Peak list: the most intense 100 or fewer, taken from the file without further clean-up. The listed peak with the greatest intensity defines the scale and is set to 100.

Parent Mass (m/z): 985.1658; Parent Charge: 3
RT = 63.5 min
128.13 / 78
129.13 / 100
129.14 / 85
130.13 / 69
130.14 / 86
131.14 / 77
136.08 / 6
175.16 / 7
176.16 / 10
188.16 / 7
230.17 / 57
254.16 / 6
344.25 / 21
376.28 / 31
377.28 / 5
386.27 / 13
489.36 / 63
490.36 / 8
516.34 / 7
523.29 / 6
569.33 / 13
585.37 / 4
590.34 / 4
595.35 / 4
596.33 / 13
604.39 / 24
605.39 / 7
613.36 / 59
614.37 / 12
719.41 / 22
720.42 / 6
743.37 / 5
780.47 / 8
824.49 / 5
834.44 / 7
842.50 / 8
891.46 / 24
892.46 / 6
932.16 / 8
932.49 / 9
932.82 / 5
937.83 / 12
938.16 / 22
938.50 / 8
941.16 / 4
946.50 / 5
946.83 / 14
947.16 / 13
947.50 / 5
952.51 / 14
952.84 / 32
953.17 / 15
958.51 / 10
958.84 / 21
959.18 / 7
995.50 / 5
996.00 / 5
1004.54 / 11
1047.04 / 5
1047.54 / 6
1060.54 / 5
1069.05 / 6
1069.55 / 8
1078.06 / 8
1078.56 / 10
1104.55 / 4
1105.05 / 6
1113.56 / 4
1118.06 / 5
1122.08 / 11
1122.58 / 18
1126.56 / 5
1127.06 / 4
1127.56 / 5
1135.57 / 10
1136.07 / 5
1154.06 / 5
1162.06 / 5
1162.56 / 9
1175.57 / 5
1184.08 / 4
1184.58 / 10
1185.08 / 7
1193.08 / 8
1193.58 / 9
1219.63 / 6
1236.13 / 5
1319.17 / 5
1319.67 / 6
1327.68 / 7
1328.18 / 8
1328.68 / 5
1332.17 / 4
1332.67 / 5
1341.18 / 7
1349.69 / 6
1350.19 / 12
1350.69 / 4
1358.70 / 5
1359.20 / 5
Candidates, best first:
  [+229.1629]-RGTSPRPPEGGLGYS[+79.9663]QLGDDDLK[+229.1629] (55%)
  [+229.1629]-RGTS[+79.9663]PRPPEGGLGYSQLGDDDLK[+229.1629] (35%)
Precursor neutral mass: 2952.476 Da
Fragment assignments, taking the likeliest candidate: y1 +K[+229.1629] 376.28, y2 +L 489.36, y3 +D 604.39, y4 +D 719.41, y5 +D 834.44, y6 +G 891.46, y7 +L 1004.54, y19²⁺ 1162.06, b1 +[+229.1629]-R 386.27, b18²⁺ 1060.54, b4-H2O 613.36, b19-H3PO4²⁺ 1069.05, b20-H3PO4²⁺ 1126.56, b21-H3PO4²⁺ 1184.08, a3 516.34, parent-H3PO4³⁺ 952.51, imm(Y) 136.08, tag ion 230.17, tag reporter 128.13, tag reporter 129.13, tag reporter 129.14, tag reporter 130.13, tag reporter 130.14, tag reporter 131.14, y1 isotope 377.28, y2 isotope 490.36, y3 isotope 605.39, b4-H2O isotope 614.37, y4 isotope 720.42, y6 isotope 892.46, parent-H3PO4³⁺ isotope 952.84, parent-H3PO4³⁺ 2nd isotope 953.17, b19-H3PO4²⁺ isotope 1069.55, b20-H3PO4²⁺ isotope 1127.06, b20-H3PO4²⁺ 2nd isotope 1127.56, y19²⁺ isotope 1162.56, b21-H3PO4²⁺ isotope 1184.58, b21-H3PO4²⁺ 2nd isotope 1185.08

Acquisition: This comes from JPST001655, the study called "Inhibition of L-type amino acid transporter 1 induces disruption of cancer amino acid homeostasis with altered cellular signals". Sample species: Homo sapiens. Tryptic phosphopeptides enriched by Fe(III)-IMAC, TMT 10-plex labeled, mixed, high pH C18 fractionated; nano LC-MS/MS on Q Exactive, MS2-based TMT quantitation. Experimental condition: material: biliary tract cancer cells; strain: KKU-100; time: 30 min; extract: Fe(III)-IMAC phosphopeptide enrichment. The digestion used trypsin. Spectrometer: Q Exactive.